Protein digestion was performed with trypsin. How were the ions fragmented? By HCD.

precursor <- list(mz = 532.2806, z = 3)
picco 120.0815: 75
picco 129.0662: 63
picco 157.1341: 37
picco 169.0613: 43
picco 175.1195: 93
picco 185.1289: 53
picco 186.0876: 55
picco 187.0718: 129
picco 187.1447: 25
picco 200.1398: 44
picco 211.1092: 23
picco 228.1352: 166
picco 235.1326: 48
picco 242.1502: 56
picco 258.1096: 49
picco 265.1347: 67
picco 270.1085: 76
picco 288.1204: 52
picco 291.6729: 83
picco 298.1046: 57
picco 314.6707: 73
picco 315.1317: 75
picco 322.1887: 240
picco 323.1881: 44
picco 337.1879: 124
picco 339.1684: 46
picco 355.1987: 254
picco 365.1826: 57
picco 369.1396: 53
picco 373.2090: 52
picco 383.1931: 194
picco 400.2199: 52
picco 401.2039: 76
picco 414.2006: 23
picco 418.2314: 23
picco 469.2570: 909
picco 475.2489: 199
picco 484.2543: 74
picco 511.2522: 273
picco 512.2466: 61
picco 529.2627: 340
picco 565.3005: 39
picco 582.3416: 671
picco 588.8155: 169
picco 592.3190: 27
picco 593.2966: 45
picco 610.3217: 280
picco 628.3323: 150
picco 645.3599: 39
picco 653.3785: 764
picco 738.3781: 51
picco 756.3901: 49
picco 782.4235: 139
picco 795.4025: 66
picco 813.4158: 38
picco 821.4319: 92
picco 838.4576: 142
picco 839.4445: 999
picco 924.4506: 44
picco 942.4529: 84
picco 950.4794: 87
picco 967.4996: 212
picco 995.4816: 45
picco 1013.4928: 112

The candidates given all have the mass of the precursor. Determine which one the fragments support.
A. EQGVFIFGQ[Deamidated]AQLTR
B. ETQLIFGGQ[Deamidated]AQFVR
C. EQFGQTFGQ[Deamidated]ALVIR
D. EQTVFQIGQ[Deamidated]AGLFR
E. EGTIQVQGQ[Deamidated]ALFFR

Answer: E

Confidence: very high, 99%
Explained peaks: y7 at 839.4445, y3 at 469.2570, y5 at 653.3785, y4 at 582.3416, b5 at 529.2627, b6-H2O at 610.3217, b5-H2O at 511.2522, y2 at 322.1887, y8 at 967.4996, b4-H2O at 383.1931, QV internal at 228.1352, b6 at 628.3323, y6 at 782.4235, b2 at 187.0718, b10 at 1013.4928, y1 at 175.1195, y8-NH3 at 950.4794, b9 at 942.4529, y4++ at 291.6729, b4 at 401.2039, b3-H2O at 270.1085, immonium F at 120.0815, QGQ[Deamidated] internal at 315.1317, y8++ at 484.2543, b8-H2O at 795.4025, IQ internal at 242.1502, QG internal at 186.0876, AL internal at 185.1289, GTIQ internal at 400.2199, a4 at 373.2090, b3 at 288.1204, b7-H2O at 738.3781, b7 at 756.3901, GQ[Deamidated]A internal at 258.1096, y3++ at 235.1326, b10-H2O at 995.4816, b9-H2O at 924.4506, QV-CO internal at 200.1398, b2-H2O at 169.0613, b8 at 813.4158, AL-CO internal at 157.1341, VQGQ[Deamidated] internal at 414.2006